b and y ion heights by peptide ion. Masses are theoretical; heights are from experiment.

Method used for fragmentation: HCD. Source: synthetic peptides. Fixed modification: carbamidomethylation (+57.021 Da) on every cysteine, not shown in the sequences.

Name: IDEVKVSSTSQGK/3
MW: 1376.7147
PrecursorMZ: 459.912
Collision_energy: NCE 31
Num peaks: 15
147.113 18 y(1)
204.134 13 y(2)
229.118 17 b(2)
332.193 4 y(3)
358.161 5 b(3)
419.225 12 y(4)
461.254 29 y(9)++
510.788 19 y(10)++
520.273 9 y(5)
575.309 17 y(11)++
607.305 18 y(6)
632.823 100 y(12)++
694.337 40 y(7)
793.405 32 y(8)
921.500 15 y(9)

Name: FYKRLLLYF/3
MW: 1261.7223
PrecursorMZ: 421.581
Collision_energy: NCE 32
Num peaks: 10
166.086 100 y(1)
311.139 3 b(2)
329.150 5 y(2)
354.713 4 b(5)++
411.255 10 b(6)++
467.797 7 b(7)++
595.335 8 b(4)
708.419 12 b(5)
821.503 22 b(6)
934.587 16 b(7)

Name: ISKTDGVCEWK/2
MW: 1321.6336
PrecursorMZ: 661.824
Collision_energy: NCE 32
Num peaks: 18
147.113 18 y(1)
201.123 11 b(2)
329.218 6 b(3)
333.192 36 y(2)
430.266 11 b(4)
462.235 5 y(3)
545.293 9 b(5)
561.766 48 y(9)++
605.282 56 y(10)++
622.265 24 y(4)
701.383 4 b(7)
721.334 5 y(5)
778.355 36 y(6)
893.382 39 y(7)
990.456 6 b(9)
994.430 100 y(8)
1122.525 18 y(9)
1209.557 16 y(10)